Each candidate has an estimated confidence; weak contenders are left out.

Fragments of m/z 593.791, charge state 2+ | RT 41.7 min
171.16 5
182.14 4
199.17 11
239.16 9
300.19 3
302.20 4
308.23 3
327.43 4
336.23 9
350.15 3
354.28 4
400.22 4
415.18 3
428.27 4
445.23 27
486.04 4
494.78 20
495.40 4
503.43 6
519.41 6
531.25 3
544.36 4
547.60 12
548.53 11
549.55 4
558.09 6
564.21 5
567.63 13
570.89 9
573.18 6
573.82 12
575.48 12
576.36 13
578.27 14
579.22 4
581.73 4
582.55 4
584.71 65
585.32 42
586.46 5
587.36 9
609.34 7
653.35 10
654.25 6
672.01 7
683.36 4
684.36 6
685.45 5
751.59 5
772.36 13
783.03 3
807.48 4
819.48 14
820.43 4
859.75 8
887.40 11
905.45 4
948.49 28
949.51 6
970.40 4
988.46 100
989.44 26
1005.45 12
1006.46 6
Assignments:
y1 +Y 182.14
y2 +G 239.16
y5 +PLE 578.27
y7 +GH 772.36
y8 +D 887.40
y9 +T 988.46
y9(2+) 494.78
y10(2+) +V 544.36
b2 +VV 199.17
b3 +T 300.19
b4 +D 415.18
b6 +GH 609.34
b8 +PL 819.48
b9 +E 948.49
b10 +G 1005.45
y3-18 350.15
y9-18 970.40
a2 171.16
prec-18(2+) 584.71
y5 M+1 579.22
b8 M+1 820.43
b9 M+1 949.51
y9 M+1 989.44
b10 M+1 1006.46
Leading candidate: VVTDGHPLEGY (0.99)
Formula: C53H79N13O18 | Theoretical neutral mass: 1185.5666 Da | Backbone bonds with an ion: 8 of 10 | Protein: Collagen alpha-1(VI) chain (COL6A1, P12109) | Position in protein: 155-165 | Precursor neutral mass: 1185.567 Da | Specificity: one end was not made by the enzyme

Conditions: The material is from Homo sapiens. Conditions of this sample: method: Orbitrap Fusion Lumos, chymotrypsin digest, CID. Proteolysis: chymotrypsin. Tandem mass spectra were obtained by CID. Fragments were measured at unit resolution, so match them within 0.5 m/z.